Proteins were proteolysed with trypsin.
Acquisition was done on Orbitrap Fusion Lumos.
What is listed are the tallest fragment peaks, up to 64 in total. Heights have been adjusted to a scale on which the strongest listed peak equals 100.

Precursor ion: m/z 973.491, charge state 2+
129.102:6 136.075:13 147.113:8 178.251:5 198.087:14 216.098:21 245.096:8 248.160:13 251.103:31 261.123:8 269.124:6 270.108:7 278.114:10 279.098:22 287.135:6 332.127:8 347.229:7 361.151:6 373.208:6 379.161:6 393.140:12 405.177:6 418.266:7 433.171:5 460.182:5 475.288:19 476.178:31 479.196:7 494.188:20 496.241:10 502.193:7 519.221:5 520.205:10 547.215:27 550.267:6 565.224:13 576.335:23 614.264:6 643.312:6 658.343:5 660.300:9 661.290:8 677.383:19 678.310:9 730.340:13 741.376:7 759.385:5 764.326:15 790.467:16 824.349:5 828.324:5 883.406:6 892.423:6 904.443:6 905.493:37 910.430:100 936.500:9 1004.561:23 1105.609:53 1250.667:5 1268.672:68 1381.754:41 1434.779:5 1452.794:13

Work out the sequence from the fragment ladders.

Precursor m/z 973.491, charge 2+, neutral mass 1944.967 Da.

y ions read from the C-terminal end; the starting point is water plus a proton (19.018):
y1 147.113: +128.095 = K
y2 248.160: +101.047 = T
y3 347.229: +99.069 = V
y4 418.266: +71.037 = A
y5 475.288: +57.022 = G
y6 576.335: +101.047 = T
y7 677.383: +101.048 = T
y8 790.467: +113.084 = L/I
y9 905.493: +115.026 = D
y10 1004.561: +99.068 = V
y11 1105.609: +101.048 = T
y12 1268.672: +163.063 = Y
y13 1381.754: +113.082 = L/I
y14 1452.794: +71.040 = A
The last y ion falls 493.18 short of MH+, which corresponds to residues not identified by this step

Start at 1.007 (a proton) and follow the b series from the N-terminus:
b2 279.098: +278.091 = a gap (could be D + Y, or F + M, or M + M(+15.99), in either order)
b3 393.140: +114.042 = N
b4 494.188: +101.048 = T
b5 565.224: +71.036 = A
b6 678.310: +113.086 = L/I

These steps get as far as {278.091}NTALYTVDLTTGAVTK, leaving the gaps open. L stands for leucine or isoleucine, which have the same mass.

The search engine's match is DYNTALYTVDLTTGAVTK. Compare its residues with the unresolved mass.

Gap 278.091 -> DY (278.090)
Whole peptide: calculated 1944.968 Da, measured 1944.967.

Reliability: 99%
Matched peaks: 129.10 (y(1)-H2O) | 136.08 (imm Y) | 147.11 (y(1)) | 198.09 (int NT-H2O) | 216.10 (int NT) | 248.16 (y(2)) | 251.10 (a(2)) | 269.12 (int NTA-H2O) | 278.11 (int YN) | 279.10 (b(2)) | 287.14 (int NTA) | 347.23 (y(3)) | 361.15 (int YNT-H2O) | 373.21 (int LTTG) | 379.16 (int YNT) | 393.14 (b(3)) | 418.27 (y(4)) | 475.29 (y(5)) | 476.18 (b(4)-H2O) | 494.19 (b(4)) | 547.22 (b(5)-H2O) | 565.22 (b(5)) | 576.34 (y(6)) | 660.30 (b(6)-H2O) | 677.38 (y(7)) | 678.31 (b(6)) | 790.47 (y(8)) | 824.35 (b(7)-NH3) | 905.49 (y(9)) | 1004.56 (y(10)) | 1105.61 (y(11)) | 1250.67 (y(12)-H2O) | 1268.67 (y(12)) | 1381.75 (y(13)) | 1434.78 (y(14)-H2O) | 1452.79 (y(14))